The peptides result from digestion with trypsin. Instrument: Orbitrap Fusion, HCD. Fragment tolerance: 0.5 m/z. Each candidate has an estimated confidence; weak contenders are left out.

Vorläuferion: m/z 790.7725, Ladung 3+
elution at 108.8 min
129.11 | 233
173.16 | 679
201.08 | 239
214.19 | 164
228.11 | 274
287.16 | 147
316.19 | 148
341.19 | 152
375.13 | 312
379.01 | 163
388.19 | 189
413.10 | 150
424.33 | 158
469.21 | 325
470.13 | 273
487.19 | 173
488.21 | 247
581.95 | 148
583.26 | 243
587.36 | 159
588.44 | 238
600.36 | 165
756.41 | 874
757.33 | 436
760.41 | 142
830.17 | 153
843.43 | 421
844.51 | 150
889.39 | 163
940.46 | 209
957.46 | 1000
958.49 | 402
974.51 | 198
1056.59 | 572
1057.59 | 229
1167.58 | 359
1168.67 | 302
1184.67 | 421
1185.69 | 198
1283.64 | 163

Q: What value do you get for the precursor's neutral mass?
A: Evaluating 3 × (m/z − 1.00728) gives 2369.296 Da.

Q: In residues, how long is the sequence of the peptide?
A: Number of residues: 23.

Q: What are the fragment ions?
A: y10 at 957.46; y8 at 756.41; a2 at 173.16; y11 at 1056.59; y8+i at 757.33; y9 at 843.43; y12 at 1184.67; y10+i at 958.49; y12-NH3 at 1167.58; b5-H2O at 469.21; y12-NH3+i at 1168.67; b6-NH3 at 583.26; b2 at 201.08; y6 at 588.44; y1-H2O at 129.11; y11+i at 1057.59; y10-NH3 at 940.46; b9 at 974.51; y12+i at 1185.69; y4 at 388.19; b5 at 487.19; b6 at 600.36; y13 at 1283.64; y8(2+) at 379.01; b4-NH3 at 413.10; y9+i at 844.51; b3 at 316.19

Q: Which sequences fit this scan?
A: SIDNGIFVQLVQVNSPASLAGLK
Assignment confidence: near certain